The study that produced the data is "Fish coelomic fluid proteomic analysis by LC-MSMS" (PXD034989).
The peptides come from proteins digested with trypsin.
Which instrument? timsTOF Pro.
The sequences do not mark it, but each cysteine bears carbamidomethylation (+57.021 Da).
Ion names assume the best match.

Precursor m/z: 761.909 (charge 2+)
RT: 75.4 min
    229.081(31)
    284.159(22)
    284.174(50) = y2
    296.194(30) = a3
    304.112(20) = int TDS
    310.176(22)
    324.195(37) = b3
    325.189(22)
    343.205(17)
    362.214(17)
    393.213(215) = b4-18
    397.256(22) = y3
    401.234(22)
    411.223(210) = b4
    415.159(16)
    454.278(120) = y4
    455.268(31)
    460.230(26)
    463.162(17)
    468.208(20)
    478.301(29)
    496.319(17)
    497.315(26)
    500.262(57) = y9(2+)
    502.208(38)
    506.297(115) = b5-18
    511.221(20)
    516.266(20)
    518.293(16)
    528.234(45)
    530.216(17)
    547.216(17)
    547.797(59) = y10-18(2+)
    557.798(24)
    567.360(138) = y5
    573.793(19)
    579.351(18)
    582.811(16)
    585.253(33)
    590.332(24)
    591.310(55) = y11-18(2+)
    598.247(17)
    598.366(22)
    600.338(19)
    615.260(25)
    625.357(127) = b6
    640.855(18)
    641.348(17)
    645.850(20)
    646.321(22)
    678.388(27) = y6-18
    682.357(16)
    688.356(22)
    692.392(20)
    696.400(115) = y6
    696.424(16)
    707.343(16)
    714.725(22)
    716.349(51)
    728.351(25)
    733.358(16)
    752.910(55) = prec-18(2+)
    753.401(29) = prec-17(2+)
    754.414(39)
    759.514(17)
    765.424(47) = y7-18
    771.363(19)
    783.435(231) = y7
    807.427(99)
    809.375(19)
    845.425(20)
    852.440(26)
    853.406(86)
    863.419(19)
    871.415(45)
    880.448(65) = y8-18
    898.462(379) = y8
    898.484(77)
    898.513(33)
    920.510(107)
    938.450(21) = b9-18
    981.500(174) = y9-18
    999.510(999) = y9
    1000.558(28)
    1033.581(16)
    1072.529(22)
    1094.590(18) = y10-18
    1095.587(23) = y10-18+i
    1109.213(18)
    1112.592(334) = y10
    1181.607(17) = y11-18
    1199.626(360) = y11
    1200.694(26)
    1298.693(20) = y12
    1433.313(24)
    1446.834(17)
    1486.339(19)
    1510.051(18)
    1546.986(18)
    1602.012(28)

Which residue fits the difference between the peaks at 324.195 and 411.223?
The gap amounts to 87.028; the matching residue is serine (S) at residue mass 87.032.

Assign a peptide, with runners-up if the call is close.
(-17.03)-QLVSLTDSELGLHK (confident)

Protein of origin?
LRRCT domain-containing protein (A0A8D0CR31, Sander lucioperca), residues 316 to 329.